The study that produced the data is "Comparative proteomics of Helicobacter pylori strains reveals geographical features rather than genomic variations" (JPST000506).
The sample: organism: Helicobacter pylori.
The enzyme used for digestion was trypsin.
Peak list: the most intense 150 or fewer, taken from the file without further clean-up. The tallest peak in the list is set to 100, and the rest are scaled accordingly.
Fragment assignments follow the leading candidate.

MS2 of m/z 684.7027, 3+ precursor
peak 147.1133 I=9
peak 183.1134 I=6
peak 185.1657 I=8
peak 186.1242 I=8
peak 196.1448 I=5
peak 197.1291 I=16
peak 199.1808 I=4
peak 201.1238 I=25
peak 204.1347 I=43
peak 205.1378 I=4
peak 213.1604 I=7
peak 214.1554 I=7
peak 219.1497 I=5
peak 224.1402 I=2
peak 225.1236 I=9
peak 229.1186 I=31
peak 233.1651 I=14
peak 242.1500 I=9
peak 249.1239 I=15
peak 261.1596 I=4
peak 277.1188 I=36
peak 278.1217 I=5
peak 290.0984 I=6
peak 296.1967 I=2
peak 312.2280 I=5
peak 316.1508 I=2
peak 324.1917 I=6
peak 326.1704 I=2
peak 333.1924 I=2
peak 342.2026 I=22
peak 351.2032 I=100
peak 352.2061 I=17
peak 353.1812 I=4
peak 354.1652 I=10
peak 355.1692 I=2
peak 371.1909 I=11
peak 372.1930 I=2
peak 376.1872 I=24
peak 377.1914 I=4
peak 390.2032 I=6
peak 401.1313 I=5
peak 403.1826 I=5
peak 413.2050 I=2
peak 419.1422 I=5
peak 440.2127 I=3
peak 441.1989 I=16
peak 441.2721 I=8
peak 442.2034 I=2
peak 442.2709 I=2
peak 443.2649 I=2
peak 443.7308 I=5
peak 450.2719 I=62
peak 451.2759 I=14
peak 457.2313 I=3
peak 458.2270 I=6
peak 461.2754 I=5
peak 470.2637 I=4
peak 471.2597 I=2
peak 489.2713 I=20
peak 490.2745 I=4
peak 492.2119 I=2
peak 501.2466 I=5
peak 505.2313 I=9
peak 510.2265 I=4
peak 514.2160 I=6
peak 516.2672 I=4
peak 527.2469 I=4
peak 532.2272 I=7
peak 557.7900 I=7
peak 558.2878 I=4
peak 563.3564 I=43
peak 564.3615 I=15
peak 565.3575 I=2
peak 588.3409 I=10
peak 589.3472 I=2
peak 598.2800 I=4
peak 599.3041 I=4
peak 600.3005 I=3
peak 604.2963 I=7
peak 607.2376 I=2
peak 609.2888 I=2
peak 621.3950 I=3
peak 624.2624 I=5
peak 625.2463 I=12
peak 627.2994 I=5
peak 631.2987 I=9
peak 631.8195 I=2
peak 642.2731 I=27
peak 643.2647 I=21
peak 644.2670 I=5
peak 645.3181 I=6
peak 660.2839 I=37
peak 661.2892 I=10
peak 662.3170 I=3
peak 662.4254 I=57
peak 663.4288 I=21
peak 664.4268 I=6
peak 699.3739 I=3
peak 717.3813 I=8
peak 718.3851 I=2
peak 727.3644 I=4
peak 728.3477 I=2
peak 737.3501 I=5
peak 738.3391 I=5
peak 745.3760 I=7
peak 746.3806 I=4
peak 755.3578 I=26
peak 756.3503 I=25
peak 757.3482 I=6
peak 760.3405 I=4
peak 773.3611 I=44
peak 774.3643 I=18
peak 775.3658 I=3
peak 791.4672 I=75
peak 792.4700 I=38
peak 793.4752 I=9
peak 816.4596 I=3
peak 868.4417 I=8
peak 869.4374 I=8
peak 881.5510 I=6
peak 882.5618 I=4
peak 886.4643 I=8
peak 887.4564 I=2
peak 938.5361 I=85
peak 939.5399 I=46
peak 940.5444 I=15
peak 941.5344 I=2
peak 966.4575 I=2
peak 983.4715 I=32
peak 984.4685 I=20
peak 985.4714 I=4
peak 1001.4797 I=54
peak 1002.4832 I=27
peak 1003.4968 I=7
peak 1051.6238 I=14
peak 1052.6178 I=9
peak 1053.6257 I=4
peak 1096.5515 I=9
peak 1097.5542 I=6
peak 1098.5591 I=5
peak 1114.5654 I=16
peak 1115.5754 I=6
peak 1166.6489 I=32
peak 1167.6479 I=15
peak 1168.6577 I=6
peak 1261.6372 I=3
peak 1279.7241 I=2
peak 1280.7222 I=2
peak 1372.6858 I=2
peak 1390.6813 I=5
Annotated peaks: y1+ (147.1133); int VL-CO (185.1657); y2-H2O+ (186.1242); int DL-CO (201.1238); y2+ (204.1347); y2+ isotope (205.1378); int VL (213.1604); a2+ (214.1554); b2-H2O+ (224.1402); b2-NH3+ (225.1236); int DL (229.1186); int LF-CO (233.1651); b2+ (242.1500); int FE-CO (249.1239); int LF (261.1596); int FE (277.1188); int FE isotope (278.1217); int SSD (290.0984); int VLV (312.2280); int SDL (316.1508); y3-H2O+ (333.1924); int DLL (342.2026); y3+ (351.2032); y3+ isotope (352.2061); b3-H2O+ (353.1812); b3-NH3+ (354.1652); b3-NH3+ isotope (355.1692); b3+ (371.1909); int LFE-H2O (372.1930); int DLF (376.1872); int DLF isotope (377.1914); int LFE (390.2032); int SSDL (403.1826); int ESSD (419.1422); b4-H2O+ (440.2127); b4-NH3+ (441.1989); int EVLV (441.2721); b4-NH3+ isotope (442.2034); int EVLV isotope (442.2709); y4+ (450.2719); y4+ isotope (451.2759); int DLLD (457.2313); b4+ (458.2270); int LDLF (489.2713); int LDLF isotope (490.2745); int DLFE (505.2313); b5-H2O+ (527.2469); y5+ (563.3564); y5+ isotope (564.3615); b6-H2O+ (642.2731); b6-NH3+ (643.2647); b6-NH3+ isotope (644.2670); b6+ (660.2839); b6+ isotope (661.2892); y6+ (662.4254); y6+ isotope (663.4288); y6+ 2nd isotope (664.4268); b7-H2O+ (755.3578); y7+ (791.4672); y7+ isotope (792.4700); y7+ 2nd isotope (793.4752); b8-H2O+ (868.4417); b8-H2O+ isotope (869.4374); y8+ (938.5361); y8+ isotope (939.5399); y8+ 2nd isotope (940.5444); b9-H2O+ (983.4715); b9-H2O+ isotope (984.4685); b9-H2O+ 2nd isotope (985.4714); b9+ (1001.4797); b9+ isotope (1002.4832); y9+ (1051.6238); y9+ isotope (1052.6178); y9+ 2nd isotope (1053.6257); b10-H2O+ (1096.5515); b10-H2O+ isotope (1097.5542); b10-H2O+ 2nd isotope (1098.5591); b10+ (1114.5654); b10+ isotope (1115.5754); y10+ (1166.6489); y10+ isotope (1167.6479); y10+ 2nd isotope (1168.6577); b11+ (1261.6372); y11+ (1279.7241); y11+ isotope (1280.7222); b12+ (1390.6813)
Best candidate: QLESSDLLDLFEVLVFGK
Chance of being right: 0.99
Could also be: n/a
Modifications: none | Monoisotopic mass: 2051.0827 Da | Bonds covered: 15 of 17 | Organism: Helicobacter pylori | Precursor neutral mass: 2051.086 Da | Stretches of unproven order: Q1-L2, S5-D6